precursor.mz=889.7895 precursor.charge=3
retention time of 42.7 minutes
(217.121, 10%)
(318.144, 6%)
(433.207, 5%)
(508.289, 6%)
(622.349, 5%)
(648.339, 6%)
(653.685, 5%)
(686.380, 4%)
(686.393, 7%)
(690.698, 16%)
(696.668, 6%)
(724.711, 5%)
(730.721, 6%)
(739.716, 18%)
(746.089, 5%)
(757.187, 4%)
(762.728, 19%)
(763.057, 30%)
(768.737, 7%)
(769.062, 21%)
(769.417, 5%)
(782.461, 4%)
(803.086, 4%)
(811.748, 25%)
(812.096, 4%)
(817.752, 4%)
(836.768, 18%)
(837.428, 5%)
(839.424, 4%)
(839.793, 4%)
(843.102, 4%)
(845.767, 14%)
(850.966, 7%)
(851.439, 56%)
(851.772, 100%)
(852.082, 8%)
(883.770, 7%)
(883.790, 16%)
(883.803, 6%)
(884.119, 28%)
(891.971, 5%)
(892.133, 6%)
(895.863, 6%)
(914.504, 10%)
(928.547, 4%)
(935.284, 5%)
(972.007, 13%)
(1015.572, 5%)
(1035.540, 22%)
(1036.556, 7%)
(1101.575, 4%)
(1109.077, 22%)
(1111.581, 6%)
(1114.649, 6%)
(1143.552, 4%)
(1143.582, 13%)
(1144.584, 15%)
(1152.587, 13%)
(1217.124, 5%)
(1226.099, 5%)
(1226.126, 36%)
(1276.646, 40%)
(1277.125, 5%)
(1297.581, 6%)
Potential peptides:
1. AFIKAGLGAWVEKPTEQDQFSFTP (strong, 90%)
PTMs: none
Chemical formula: C125H183N29O36
Mass error: +3.2 ppm
Share of listed intensity explained: 31%
Cleavages seen: 9 of 23
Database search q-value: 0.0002
Protein match: Double-stranded RNA-specific editase 1 (Adarb1, Q91ZS8)
Location: 688-711
Residues whose order the peaks leave open: A1-W10, P14-Q19
Fragment matches: 217.12 is y2, 1015.57 is b10, 508.29 is b10^2+, 1114.65 is b11, 622.35 is b12^2+, 686.39 is b13^2+, 1035.54 is b19^2+, 1109.08 is b20^2+, 1152.59 is b21^2+, 1226.13 is b22^2+, 1276.65 is b23^2+, 433.21 is y4-H2O, 1143.58 is b21-H2O^2+, 1217.12 is b22-H2O^2+, 883.79 is precursor-H2O^3+, 884.12 is precursor-NH3^3+

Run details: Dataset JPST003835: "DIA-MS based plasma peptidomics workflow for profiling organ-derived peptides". The analysed material came from Mus musculus. The sample: material: liver; extract: endogenous peptide extract. No enzymatic digestion preceded the measurement of these peptides. The instrument in this experiment was timsTOF HT.